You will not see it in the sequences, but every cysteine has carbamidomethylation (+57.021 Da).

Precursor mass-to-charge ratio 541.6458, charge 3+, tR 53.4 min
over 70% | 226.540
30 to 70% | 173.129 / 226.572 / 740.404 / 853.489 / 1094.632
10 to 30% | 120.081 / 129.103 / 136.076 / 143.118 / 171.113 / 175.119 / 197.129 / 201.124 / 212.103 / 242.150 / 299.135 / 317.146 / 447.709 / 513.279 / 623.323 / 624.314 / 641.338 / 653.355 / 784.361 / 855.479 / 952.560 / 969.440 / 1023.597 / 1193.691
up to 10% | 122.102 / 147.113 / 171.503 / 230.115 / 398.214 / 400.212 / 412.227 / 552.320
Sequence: LSGTAVAAVLVQTGHAK (99%)
Mass error: +0.3 ppm | Explained intensity: 56% | Bond coverage: 11 of 16 | Residues the ladder does not order: L1-S2, G3-A5, G14-A16
Identified fragments:
ion	m/z
y1-H2O	129.103
int(AV-CO)	143.118
y1	147.113
int(AV)	171.113
a2	173.129
b2	201.124
int(QT-H2O)	212.103
int(QT)	230.115
int(AVA)	242.150
int(SGTA)	317.146
y4	412.227
y5	513.279
y6-H2O	623.323
y6-NH3	624.314
y6	641.338
b8-H2O	653.355
y7	740.404
y8	853.489
y9	952.560
y10	1023.597
y11	1094.632
y12	1193.691

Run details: The sample was sourced from Fomitopsis pinicola. Proteins were subjected to digestion with trypsin. Measurements were performed with Orbitrap Exploris 480 as the instrument.